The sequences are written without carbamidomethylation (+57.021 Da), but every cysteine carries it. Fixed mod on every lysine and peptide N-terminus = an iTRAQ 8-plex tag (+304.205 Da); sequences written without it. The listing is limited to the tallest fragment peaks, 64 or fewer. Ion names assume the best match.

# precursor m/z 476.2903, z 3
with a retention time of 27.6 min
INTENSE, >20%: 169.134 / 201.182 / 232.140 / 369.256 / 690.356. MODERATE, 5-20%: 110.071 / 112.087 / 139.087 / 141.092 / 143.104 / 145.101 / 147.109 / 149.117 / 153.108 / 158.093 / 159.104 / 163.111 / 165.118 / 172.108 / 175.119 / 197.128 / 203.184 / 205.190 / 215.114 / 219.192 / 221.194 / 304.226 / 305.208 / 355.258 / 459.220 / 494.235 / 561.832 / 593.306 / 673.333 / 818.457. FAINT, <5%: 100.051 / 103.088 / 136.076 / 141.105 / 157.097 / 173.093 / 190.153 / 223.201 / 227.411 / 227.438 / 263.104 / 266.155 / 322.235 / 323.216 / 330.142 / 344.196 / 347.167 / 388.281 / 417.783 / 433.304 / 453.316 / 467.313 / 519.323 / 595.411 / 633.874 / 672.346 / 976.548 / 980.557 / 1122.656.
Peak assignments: y1 +R = 175.119, y2 +G = 232.140, y3 +D = 347.167, y4 +F = 494.235, y5 +V = 593.306, y6 +P = 690.356, b1^2 +K = 369.256, b2^2 +P = 417.783, b3^2 +V = 467.313, y1-NH3 = 158.093, y2-NH3 = 215.114, y3-NH3 = 330.142, y6-H2O = 672.346, y6-NH3 = 673.333, int(PV-CO) = 169.134, int(PV) = 197.128, int(FD) = 263.104, int(PVF) = 344.196, int(PVFD) = 459.220, immonium R-NH3 = 112.087
Leading candidate: KPVFDGR, probability 99%
PTMs: only the fixed ones | Monoisotopic mass: 1425.8554 Da | Share of listed intensity explained: 50% | Protein match: Protein argonaute-2 (AGO2, A0A452E3F5) | Residues: 92-98 | Organism: Capra hircus | Observed mass: 1425.849 Da

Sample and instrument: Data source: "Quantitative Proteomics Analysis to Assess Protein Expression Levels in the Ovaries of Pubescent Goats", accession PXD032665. The material is from Capra hircus. Protease: trypsin. Instrument used: Q Exactive HF.